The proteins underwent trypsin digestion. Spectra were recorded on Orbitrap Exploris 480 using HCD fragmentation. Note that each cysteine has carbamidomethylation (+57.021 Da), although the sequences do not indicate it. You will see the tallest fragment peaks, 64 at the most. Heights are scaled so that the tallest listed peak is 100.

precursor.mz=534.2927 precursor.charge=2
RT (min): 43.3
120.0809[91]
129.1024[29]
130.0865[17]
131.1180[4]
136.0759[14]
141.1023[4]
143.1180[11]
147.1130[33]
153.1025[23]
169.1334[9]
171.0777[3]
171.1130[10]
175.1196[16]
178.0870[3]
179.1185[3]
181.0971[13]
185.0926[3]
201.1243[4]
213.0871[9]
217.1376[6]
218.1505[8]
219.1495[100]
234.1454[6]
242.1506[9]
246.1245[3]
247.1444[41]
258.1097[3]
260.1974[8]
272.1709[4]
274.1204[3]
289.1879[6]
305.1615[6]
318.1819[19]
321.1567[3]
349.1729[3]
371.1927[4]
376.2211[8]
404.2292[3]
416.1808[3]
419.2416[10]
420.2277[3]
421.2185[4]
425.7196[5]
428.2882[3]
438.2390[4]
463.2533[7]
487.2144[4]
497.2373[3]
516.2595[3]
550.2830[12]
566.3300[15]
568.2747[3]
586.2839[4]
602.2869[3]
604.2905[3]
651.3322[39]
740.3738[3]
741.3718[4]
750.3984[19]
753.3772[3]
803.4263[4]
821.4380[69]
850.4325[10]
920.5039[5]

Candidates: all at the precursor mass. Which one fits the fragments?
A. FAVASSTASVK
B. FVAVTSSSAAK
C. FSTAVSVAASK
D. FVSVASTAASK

The answer is B.

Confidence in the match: 99%
Peak labels:
mz,ion
120.0809,imm. F
129.1024,y1-H2O
130.0865,y1-NH3
143.1180,internal-VA-CO
147.1130,y1
171.1130,internal-VA
201.1243,y2-NH3
218.1505,y2
219.1495,a2
247.1444,b2
289.1879,y3
318.1819,b3
376.2211,y4
463.2533,y5
550.2830,y6
651.3322,y7
750.3984,y8
803.4263,y9-H2O
821.4380,y9
850.4325,b9
920.5039,y10